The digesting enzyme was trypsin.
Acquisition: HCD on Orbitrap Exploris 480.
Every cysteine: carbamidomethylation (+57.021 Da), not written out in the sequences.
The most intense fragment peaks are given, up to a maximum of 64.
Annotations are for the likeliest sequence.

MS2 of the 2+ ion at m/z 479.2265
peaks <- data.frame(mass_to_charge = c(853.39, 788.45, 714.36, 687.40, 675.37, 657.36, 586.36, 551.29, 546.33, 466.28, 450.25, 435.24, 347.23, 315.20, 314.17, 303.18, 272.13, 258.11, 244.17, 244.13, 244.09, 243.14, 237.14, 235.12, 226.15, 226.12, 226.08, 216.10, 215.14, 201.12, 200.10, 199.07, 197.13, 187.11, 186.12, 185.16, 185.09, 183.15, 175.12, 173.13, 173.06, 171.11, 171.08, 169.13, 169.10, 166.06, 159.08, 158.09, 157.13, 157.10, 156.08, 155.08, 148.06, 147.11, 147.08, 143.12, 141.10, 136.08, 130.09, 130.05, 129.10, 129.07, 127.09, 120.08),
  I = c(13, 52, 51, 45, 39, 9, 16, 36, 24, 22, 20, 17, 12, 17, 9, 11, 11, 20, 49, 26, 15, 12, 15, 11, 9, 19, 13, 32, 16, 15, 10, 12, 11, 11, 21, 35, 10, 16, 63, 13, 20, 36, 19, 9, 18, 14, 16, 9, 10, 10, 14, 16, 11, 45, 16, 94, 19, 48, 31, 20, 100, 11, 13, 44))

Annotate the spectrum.
- y1+, 175.12
- y2+, 303.18
- y3+, 450.25
- y4+, 551.29
- y5+, 714.36
- b2+, 244.09
- y1-NH3+, 158.09
- b2-H2O+, 226.08
- a2+, 216.10
- Imm-F, 120.08
- Imm-Y, 136.08

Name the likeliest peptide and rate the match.
NEYTFQR
Estimated confidence: 0.99
Next best: -

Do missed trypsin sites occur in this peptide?
The peptide contains none.

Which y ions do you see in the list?
y1, y2, y3, y4 and y5.

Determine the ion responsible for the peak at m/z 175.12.
The peak at m/z 175.12 is assigned to y1+, which represents the last residue (R), charge 1+.

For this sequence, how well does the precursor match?
Calculation gives m/z 479.2249, hence an error of +3.4 ppm.